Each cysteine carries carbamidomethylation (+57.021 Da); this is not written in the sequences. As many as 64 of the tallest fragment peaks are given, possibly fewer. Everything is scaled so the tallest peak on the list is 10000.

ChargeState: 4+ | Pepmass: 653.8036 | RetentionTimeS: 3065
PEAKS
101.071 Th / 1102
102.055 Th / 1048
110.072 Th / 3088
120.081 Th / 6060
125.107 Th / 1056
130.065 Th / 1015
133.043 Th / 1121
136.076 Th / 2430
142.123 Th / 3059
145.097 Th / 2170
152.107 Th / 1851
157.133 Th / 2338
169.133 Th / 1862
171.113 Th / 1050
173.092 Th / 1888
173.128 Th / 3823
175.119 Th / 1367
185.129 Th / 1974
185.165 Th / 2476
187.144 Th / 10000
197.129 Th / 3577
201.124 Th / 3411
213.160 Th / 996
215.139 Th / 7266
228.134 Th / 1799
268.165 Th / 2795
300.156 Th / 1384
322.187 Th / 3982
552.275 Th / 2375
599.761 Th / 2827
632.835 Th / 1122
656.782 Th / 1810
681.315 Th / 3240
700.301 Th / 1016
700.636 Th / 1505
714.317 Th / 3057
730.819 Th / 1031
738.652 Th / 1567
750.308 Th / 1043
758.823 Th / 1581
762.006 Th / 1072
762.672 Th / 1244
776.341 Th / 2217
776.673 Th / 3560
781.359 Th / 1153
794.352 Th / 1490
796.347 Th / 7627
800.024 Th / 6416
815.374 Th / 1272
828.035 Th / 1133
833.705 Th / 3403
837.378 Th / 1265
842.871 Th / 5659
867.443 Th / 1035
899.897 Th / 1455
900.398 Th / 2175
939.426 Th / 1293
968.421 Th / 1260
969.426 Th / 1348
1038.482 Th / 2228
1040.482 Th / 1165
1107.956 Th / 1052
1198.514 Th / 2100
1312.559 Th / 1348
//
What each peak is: 1038.48 y8; 1198.51 y9 +C; 599.76 y9²⁺; 1312.56 y10 +N; 656.78 y10²⁺; 758.82 y12²⁺ +GF; 794.35 y13²⁺ +A; 842.87 y14²⁺ +P; 899.90 y15²⁺ +N; 968.42 y16²⁺ +H; 700.30 y17³⁺ +Y; 738.65 y18³⁺ +D; 776.34 y19³⁺ +L; 800.02 y20³⁺ +A; 833.71 y21³⁺ +T; 215.14 b2 +LT; 750.31 y12-NH3²⁺; 197.13 b2-H2O; 268.17 b3-H2O; 187.14 a2; 145.10 int. TA-CO; 157.13 int. AL-CO; 173.09 int. TA; 185.13 int. AL; 300.16 int. ALD; 102.06 imm(E); 110.07 imm(H); 120.08 imm(F); 133.04 imm(C(cam)); 136.08 imm(Y); 700.64 y17³⁺ M+1; 776.67 y19³⁺ M+1; 900.40 y15²⁺ M+1
Candidates, best first:
#1 LTALDYHNPAGFNCKDETEFRN	confident
Elemental formula: C113H166N32O38S; Monoisotopic mass: 2611.1762 Da; Explained intensity: 60%; Protein: RNA transcription, translation and transport factor protein (RTRAF, Q9Y224); Protein positions: 6-27; Organism: Homo sapiens; Measured neutral mass: 2611.185 Da; Stretches of unproven order: G11-F12, K15-N22

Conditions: The biological source of the sample is Homo sapiens. This is a methods study that refines preparation of the anti-K-GG (di-glycine remnant) antibody for routine enrichment and quantification of ubiquitination sites. Triple-SILAC Jurkat cells were left untreated or treated with the proteasome inhibitor MG132 or the deubiquitinase inhibitor PR-619, K-GG enriched and fractionated by basic reversed-phase chromatography. Separate runs titrate the protein input amount and the amount of crosslinked antibody. Recorded for this sample: strain: Jurkat; extract: K-GG peptide immunoprecipitation; method: SILAC triple labelling (light/medium/heavy), basic reversed-phase fractionation; fraction: basic reversed-phase fraction 1. How were the ions fragmented? By HCD.